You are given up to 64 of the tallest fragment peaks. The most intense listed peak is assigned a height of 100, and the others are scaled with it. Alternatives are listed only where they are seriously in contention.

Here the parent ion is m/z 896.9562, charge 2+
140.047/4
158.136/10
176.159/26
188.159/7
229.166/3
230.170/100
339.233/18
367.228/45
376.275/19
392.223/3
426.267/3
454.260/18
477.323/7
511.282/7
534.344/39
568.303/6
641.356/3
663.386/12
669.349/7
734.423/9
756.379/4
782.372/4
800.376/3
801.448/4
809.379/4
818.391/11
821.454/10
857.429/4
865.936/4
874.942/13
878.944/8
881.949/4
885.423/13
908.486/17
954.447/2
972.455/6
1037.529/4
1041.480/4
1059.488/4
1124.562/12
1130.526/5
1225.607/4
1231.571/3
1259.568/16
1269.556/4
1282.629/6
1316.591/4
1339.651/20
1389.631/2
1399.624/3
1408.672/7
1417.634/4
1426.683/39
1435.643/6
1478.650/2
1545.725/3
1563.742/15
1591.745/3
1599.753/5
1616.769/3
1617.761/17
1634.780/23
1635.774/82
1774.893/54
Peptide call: (tmt)-HSGGTSESSAEGTK(tmt)
Assignment confidence: 99%
Could also be: -
PTMs: a TMT 6/10/11-plex tag on the N-terminus and a TMT 6/10/11-plex tag on K14; Monoisotopic mass: 1791.9005 Da; Bonds covered: 13 of 13; Protein: Uncharacterized protein (NEMVEDRAFT_v1g167354, A7S7E1); Position in protein: 103-116; Organism: Nematostella vectensis; Order not fixed by the main ion series: none
What each peak is:
ion	m/z
y1	376.275
y2	477.323
y3	534.344
y4	663.386
y5	734.423
y6	821.454
y7	908.486
y8	1037.529
y9	1124.562
y10	1225.607
y11	1282.629
y12	1339.651
y13	1426.683
b1	367.228
b2	454.260
b3	511.282
b4	568.303
b5	669.349
b6	756.379
b7	885.423
b8	972.455
b9	1059.488
b10	1130.526
b11	1259.568
b12	1316.591
b13	1417.634
y13-H2O	1408.672
b8-H2O	954.447
b9-H2O	1041.480
b13-H2O	1399.624
a1	339.233
a2	426.267
a5	641.356
a7	857.429
a11	1231.571
cleaved tag	230.170

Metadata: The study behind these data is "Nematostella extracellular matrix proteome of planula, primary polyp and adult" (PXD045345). Sample origin: Nematostella vectensis. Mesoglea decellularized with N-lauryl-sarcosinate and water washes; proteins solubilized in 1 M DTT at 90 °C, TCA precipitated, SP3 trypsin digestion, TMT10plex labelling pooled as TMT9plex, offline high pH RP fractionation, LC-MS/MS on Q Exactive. The sample: material: decellularized mesoglea (extracellular matrix). Peptides were generated by digestion with trypsin. Acquired on Q Exactive.